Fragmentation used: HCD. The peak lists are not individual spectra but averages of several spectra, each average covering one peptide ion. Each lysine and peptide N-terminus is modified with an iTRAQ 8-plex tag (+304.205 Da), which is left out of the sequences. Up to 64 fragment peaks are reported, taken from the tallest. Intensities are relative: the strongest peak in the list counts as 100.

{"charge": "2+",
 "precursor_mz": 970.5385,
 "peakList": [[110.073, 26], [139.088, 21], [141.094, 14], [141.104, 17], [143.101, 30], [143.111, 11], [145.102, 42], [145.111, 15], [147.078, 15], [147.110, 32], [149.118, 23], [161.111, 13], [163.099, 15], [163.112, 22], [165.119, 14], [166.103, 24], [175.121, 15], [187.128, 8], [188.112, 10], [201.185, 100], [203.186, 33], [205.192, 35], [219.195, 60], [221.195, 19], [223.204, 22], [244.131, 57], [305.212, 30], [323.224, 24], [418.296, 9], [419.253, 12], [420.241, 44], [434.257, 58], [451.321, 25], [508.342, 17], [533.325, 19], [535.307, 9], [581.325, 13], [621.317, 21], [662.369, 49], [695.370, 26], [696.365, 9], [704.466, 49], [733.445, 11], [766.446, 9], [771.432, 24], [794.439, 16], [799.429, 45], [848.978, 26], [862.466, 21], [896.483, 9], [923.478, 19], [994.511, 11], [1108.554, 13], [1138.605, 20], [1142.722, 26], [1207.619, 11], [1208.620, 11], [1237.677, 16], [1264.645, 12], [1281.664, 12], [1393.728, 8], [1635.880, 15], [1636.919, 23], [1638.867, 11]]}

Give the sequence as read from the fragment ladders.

The uncharged mass of the precursor at m/z 970.5385 (2+) is 1939.062 Da.

Here is the y series, read from the C-terminus and starting from water plus a proton (19.018):
y1 147.078: +128.060 = Q
y2 244.131: +97.053 = P
y4 733.445: +489.314 = a mass that would fit G + K(+304.21)
Mass difference, last y ion to MH+: 1206.62 = a stretch of undetermined residues

Reading the b ions from the N-terminus, with a proton (1.007) as the start:
b1 434.257: +433.250 = E with the terminal +304.21
b2 581.325: +147.068 = F
b3 695.370: +114.045 = N
b4 794.439: +99.069 = V
b5 923.478: +129.039 = E
b6 994.511: +71.033 = A
b7 1108.554: +114.043 = N
b8 1207.619: +99.065 = V
b9 1264.645: +57.026 = G
From the last b ion to the whole peptide (MH+, less water): 657.41 = a stretch of undetermined residues

Given the precursor mass, the b ion at 1264.645 and the y ion at 244.131 break bonds that are 432.30 apart: K(+304.21)

The matched peptide reads EFNVEANVGKPQ and has a calculated mass of 1939.062 Da.

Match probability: 99%
Ions assigned: 147.078 y1; 244.131 y2; 733.445 y4; 434.257 b1; 581.325 b2; 695.370 b3; 794.439 b4; 923.478 b5; 994.511 b6; 1108.554 b7; 1207.619 b8; 1264.645 b9; 848.978 b10++; 766.446 a4; 305.212 cleaved tag; 696.365 b3 M+1; 1208.620 b8 M+1